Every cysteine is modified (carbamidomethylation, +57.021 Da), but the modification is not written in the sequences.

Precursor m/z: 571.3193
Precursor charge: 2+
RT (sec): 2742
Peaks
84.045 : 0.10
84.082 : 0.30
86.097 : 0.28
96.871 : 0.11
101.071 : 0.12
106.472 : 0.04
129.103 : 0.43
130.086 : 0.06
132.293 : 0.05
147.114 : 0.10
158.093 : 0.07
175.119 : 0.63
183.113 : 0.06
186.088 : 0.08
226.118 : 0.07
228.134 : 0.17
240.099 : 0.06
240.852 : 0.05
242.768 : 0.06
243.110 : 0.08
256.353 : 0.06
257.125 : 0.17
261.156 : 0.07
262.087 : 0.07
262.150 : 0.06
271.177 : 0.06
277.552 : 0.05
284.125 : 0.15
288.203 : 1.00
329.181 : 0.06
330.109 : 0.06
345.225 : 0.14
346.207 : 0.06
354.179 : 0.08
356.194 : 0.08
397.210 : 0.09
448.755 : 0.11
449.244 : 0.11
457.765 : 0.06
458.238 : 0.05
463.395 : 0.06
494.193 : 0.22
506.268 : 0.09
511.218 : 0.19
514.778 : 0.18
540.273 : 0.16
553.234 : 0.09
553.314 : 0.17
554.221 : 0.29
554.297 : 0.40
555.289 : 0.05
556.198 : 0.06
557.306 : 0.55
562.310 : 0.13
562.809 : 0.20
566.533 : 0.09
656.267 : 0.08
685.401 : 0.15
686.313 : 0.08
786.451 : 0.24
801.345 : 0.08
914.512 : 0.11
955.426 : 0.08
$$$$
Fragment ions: {"y_1 +R": 175.12, "y_3 +AV": 345.23, "y_5 +PD": 557.31, "y_6 +K": 685.40, "y_7 +T": 786.45, "y_8 +Q": 914.51, "y_9(2+) +N": 514.78, "b_2 +LN": 228.13, "b_3 +Q": 356.19, "y_1-17": 158.09, "y_5-17": 540.27, "y_8-18(2+)": 448.76, "y_8-17(2+)": 449.24, "y_9-17(2+)": 506.27, "p-17(2+)": 562.81, "int. PDA": 284.13, "immonium Q-17": 84.05, "immonium K-17": 84.08, "immonium L/I": 86.10, "immonium Q": 101.07}
Hits:
  LNQTKPDAVR: near certain
Formula: C48H84N16O16
Theoretical neutral mass: 1140.6251 Da
Share of listed intensity explained: 42%
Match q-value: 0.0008
Source protein: Elongator complex protein 1 (IKI3, Q06706)
Position in protein: 1266-1275
Organism: Saccharomyces cerevisiae

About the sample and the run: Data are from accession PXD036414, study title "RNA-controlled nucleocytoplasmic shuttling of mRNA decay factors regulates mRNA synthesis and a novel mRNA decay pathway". The analysed material came from Saccharomyces cerevisiae. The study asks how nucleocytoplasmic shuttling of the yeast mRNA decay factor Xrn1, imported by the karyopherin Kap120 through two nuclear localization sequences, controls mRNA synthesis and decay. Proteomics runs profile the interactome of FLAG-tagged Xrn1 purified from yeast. FLAG-tagged Xrn1 interactome affinity purified from yeast, separated by SDS-PAGE, in-gel trypsin digestion, LC-MS/MS on Q Exactive. The sample: treatment: anti-FLAG pull-down (bait Xrn1-FLAG); extract: SDS-PAGE in-gel tryptic digest. The peptides result from digestion with trypsin. These are HCD spectra acquired on Q Exactive.